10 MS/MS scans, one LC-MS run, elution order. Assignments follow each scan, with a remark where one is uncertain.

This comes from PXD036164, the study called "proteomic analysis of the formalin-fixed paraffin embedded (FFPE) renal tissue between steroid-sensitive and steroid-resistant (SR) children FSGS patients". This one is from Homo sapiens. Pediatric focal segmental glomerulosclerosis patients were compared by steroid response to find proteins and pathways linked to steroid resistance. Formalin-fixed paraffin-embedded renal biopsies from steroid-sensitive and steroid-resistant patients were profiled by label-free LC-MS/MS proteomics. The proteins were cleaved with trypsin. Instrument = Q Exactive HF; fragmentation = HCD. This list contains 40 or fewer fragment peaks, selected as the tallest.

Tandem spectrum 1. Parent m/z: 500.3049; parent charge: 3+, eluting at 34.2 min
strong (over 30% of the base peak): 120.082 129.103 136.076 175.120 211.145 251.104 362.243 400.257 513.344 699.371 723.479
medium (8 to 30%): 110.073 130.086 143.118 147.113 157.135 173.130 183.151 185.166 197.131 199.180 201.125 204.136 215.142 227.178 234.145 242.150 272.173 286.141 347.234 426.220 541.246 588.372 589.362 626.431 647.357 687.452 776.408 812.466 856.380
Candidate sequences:
- AK(+14.02)EIGADLVLQISK - 35%
Observed mass: 1497.893 Da
Annotated peaks: {"y1": 147.113, "y2": 234.145, "y3": 347.234, "y5": 588.372, "y6": 687.452, "b7": 699.371, "b8": 812.466, "y1-H2O": 129.103, "y1-NH3": 130.086, "b2-NH3": 197.131}

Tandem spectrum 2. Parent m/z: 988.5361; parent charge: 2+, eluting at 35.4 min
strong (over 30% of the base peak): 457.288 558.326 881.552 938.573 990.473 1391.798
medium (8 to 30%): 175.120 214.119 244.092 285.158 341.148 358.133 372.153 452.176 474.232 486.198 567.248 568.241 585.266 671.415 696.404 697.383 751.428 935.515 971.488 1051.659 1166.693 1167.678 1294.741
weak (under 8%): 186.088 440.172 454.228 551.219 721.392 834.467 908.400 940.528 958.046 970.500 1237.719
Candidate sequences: no peptide assigned
Observed mass: 1975.058 Da

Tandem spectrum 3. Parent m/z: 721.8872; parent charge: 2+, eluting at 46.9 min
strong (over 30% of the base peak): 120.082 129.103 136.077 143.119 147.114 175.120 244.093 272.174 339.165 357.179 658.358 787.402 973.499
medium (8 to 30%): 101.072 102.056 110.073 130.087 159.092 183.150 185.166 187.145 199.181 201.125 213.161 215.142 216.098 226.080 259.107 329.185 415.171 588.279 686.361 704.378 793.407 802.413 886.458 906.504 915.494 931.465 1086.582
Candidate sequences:
- (+27.99)-GGTLLSVTGEVEPR - 80%
Observed mass: 1441.760 Da
Annotated peaks: {"y1": 175.120, "y2": 272.174, "y7": 787.402, "y8": 886.458, "y9": 973.499, "y10": 1086.582, "b3": 244.093, "b4": 357.179, "b3-H2O": 226.080, "b4-H2O": 339.165, "a3": 216.098, "a4": 329.185, "immonium E": 102.056}

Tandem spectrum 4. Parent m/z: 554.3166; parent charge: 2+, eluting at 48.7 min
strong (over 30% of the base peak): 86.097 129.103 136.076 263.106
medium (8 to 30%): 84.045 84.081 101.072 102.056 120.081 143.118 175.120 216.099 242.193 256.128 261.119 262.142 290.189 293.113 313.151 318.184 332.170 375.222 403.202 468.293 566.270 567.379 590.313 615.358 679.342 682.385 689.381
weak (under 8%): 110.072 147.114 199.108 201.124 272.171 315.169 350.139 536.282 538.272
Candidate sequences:
- (+27.99)-IGGGIDVPVPR - 70%
Observed mass: 1106.619 Da
Annotated peaks: {"y1": 175.120, "y2": 272.171, "y4": 468.293, "y6": 682.385, "b2": 199.108, "b3": 256.128, "b4": 313.151, "immonium L/I": 86.097}

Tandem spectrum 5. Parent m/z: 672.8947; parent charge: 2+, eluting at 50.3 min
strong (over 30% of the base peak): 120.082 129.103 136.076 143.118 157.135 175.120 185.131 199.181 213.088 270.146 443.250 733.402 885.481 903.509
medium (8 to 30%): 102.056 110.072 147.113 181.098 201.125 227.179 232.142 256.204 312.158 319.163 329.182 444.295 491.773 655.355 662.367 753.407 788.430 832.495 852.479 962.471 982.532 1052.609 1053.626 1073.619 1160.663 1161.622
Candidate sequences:
- IASGLGLAW(+31.99)IVGR - 90%
Bond coverage: 9 of 12; Protein match: Glutathione S-transferase 3, mitochondrial (MGST3, O14880); Observed mass: 1343.775 Da; Residues the ladder does not order: I1-A2, G6-L7, I10-V11
Annotated peaks: {"y1": 175.120, "y2": 232.142, "y4": 444.295, "y5": 662.367, "y6": 733.402, "y8": 903.509, "y10": 1073.619, "b2": 185.131, "b4": 329.182, "a2": 157.135}

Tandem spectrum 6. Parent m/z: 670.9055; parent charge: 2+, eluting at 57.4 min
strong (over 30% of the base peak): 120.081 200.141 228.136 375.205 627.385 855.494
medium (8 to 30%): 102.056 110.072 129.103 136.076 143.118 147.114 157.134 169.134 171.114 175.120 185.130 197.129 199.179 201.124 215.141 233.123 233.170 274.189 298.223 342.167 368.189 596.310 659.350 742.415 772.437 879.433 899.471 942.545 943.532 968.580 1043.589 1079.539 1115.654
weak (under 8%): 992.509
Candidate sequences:
- ALLTGLLD(+57.02)LQAR - 70%
Observed mass: 1339.796 Da
Annotated peaks: {"y1": 175.120, "y5": 659.350, "y6": 772.437, "y8": 942.545, "y9": 1043.589, "b2": 185.130, "a2": 157.134}

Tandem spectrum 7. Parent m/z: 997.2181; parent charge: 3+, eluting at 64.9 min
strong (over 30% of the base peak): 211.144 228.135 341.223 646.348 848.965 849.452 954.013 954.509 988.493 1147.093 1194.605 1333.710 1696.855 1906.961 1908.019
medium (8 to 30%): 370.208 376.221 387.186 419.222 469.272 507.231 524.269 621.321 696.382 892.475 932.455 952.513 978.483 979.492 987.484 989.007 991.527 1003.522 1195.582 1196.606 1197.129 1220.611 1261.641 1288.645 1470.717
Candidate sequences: no peptide assigned
Observed mass: 2988.632 Da

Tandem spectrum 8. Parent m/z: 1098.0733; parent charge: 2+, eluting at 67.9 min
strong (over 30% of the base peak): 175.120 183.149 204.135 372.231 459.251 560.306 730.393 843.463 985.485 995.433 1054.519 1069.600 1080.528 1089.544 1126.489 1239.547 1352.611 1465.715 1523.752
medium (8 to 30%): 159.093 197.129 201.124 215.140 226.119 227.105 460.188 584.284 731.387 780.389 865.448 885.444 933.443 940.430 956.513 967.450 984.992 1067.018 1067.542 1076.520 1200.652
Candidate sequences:
- DEGWLAEH(+57.02)MLILGITSPAGK - 20%
- DE(+57.02)GWLAEHMLILGITSPAGK - 5%
- DEGWLAE(+57.02)HMLILGITSPAGK - 5%
Too few site-determining ions to place the modification firmly.
Observed mass: 2194.132 Da
Annotated peaks (best match): {"y2": 204.135, "y4": 372.231, "y5": 459.251, "y6": 560.306, "b8": 995.433, "b10": 1239.547, "b11": 1352.611, "b12": 1465.715, "parent-NH3^2": 1089.544, "internal PAG": 226.119, "immonium W": 159.093}

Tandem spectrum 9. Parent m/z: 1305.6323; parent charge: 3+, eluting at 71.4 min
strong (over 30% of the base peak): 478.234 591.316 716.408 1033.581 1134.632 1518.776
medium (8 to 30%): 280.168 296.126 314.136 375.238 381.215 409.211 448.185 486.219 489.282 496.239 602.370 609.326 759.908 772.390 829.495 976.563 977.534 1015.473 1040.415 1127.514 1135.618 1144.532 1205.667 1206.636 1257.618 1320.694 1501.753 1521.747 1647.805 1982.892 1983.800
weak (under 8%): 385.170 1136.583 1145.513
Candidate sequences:
- ESPLSLYNEELVSM(+15.99)N(-17.03)VQGDYEPTDATGFININSLR - 20%
- ESPLSLYNEELVSM(+15.99)NVQ(-17.03)GDYEPTDATGFININSLR - 15%
Too few site-determining ions to place the modification firmly.
Observed mass: 3913.875 Da
Annotated peaks (best match): {"y3": 375.238, "y4": 489.282, "y5": 602.370, "y6": 716.408, "y7": 829.495, "y8": 976.563, "y9": 1033.581, "y10": 1134.632, "y11": 1205.667, "y12": 1320.694, "y14": 1518.776, "y14^2": 759.908, "b3": 314.136, "y14-NH3": 1501.753, "b3-H2O": 296.126, "b4-H2O": 409.211, "b5-H2O": 496.239, "b6-H2O": 609.326, "b7-H2O": 772.390, "b9-H2O": 1015.473, "b10-H2O": 1144.532, "b10-NH3": 1145.513, "b11-H2O": 1257.618, "internal SLYN": 478.234, "internal NEEL": 486.219}

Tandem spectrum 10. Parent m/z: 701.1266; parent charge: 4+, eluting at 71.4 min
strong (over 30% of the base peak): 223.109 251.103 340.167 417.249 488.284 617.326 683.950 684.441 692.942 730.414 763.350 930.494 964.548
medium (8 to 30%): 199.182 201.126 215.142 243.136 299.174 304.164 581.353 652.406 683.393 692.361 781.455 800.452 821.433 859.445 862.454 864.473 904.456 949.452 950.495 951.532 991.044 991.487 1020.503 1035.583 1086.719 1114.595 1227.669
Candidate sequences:
- SYLTEQVNQDLPK(+14.02)EVLAELEALER - 20%
- SYLTEQVNQDLPKE(+14.02)VLAELEALER - 5%
- SYLTEQVNQD(+14.02)LPKEVLAELEALER - 5%
Too few site-determining ions to place the modification firmly.
Observed mass: 2800.477 Da
Annotated peaks (best match): {"y2": 304.164, "y3": 417.249, "y4": 488.284, "y5": 617.326, "y6": 730.414, "y7": 859.445, "y8": 930.494, "y17^2": 991.044, "b2": 251.103, "a2": 223.109, "internal PK(+14.02)EVLA": 652.406}